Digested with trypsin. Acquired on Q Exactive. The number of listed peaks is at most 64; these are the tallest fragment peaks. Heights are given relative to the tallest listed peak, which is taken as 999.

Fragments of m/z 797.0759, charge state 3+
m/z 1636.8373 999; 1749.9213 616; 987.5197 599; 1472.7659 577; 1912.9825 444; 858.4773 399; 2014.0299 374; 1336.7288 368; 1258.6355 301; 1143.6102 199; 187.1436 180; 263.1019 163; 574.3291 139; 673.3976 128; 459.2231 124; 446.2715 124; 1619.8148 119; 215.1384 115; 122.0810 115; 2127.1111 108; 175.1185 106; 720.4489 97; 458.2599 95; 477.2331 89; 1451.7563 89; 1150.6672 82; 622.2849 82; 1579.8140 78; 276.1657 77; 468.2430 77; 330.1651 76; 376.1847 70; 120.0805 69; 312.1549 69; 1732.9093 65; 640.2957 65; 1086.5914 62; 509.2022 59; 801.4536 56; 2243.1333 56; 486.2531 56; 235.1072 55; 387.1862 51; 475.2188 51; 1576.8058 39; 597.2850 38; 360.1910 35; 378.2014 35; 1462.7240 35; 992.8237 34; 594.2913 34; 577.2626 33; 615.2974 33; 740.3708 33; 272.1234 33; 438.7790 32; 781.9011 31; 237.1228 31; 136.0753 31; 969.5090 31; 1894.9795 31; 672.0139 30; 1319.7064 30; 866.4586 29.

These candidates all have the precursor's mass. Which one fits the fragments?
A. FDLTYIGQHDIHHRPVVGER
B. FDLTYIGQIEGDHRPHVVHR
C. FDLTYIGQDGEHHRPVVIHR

Answer C: FDLTYIGQDGEHHRPVVIHR. Counting the matched b and y ions gives 13 for A, 12 for B and 16 for C.

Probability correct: 0.99
Fragment annotation: 175.1185 = y1 | 720.4489 = y6 | 438.7790 = y7++ | 1150.6672 = y9 | 1336.7288 = y11 | 1451.7563 = y12 | 1579.8140 = y13 | 1636.8373 = y14 | 1749.9213 = y15 | 1912.9825 = y16 | 2014.0299 = y17 | 672.0139 = y17+++ | 2127.1111 = y18 | 263.1019 = b2 | 376.1847 = b3 | 477.2331 = b4 | 640.2957 = b5 | 1319.7064 = y11-NH3 | 781.9011 = y13-NH3++ | 1619.8148 = y14-NH3 | 866.4586 = y15-H2O++ | 1894.9795 = y16-H2O | 459.2231 = b4-H2O | 622.2849 = b5-H2O | 235.1072 = a2 | 187.1436 = internal-LT-CO | 215.1384 = internal-LT | 312.1549 = internal-DLT-H2O | 330.1651 = internal-DLT | 360.1910 = internal-LTY-H2O | 378.2014 = internal-LTY | 120.0805 = immonium F | 136.0753 = immonium Y